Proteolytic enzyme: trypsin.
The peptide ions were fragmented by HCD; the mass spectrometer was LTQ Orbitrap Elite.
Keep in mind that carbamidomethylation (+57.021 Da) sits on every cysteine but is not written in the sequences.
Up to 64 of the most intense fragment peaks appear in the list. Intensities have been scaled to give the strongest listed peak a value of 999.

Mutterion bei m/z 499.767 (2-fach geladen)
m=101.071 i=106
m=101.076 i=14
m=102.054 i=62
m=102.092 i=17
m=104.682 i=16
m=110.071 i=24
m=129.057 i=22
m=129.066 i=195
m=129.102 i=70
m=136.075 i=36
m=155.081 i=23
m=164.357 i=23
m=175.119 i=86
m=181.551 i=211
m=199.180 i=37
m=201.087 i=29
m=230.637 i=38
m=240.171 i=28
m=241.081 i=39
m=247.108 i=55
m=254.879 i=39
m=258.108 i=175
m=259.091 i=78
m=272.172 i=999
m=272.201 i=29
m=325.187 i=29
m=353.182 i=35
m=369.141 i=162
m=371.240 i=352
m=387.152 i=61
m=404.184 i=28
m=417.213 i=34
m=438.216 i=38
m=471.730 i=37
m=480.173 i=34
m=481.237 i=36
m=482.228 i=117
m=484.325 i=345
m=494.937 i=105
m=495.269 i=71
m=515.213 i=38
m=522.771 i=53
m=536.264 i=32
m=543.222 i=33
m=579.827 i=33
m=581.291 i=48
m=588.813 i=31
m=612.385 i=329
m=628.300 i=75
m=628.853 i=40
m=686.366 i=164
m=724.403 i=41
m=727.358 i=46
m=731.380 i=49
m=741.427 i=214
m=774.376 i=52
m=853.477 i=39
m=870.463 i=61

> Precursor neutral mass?
The value is 997.519 Da, the product of (m/z − 1.00728) and 2.

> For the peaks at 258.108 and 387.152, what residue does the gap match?
The two peaks differ by 129.044; this matches glutamate (E), residue mass 129.043.

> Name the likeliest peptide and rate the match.
QEENIIPR
How sure: firm, 98%

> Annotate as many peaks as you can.
mz,ion
101.071,a1
102.054,Imm-E
175.119,y1
241.081,b2-NH3
258.108,b2
259.091,internal EE
272.172,y2
369.141,b3-H2O
387.152,b3
612.385,y5
724.403,y6-NH3
727.358,b6
741.427,y6
870.463,y7

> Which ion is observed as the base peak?
m/z 272.172 is y2: the last 2 residues (PR), charge 1+.

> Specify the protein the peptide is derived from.
Leucine-rich PPR motif-containing protein, mitochondrial (Lrpprc, Q6PB66), residues 981 to 988.

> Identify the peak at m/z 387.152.
The peak at m/z 387.152 is b3: the first 3 residues (QEE), charge 1+.

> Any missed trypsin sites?
None present.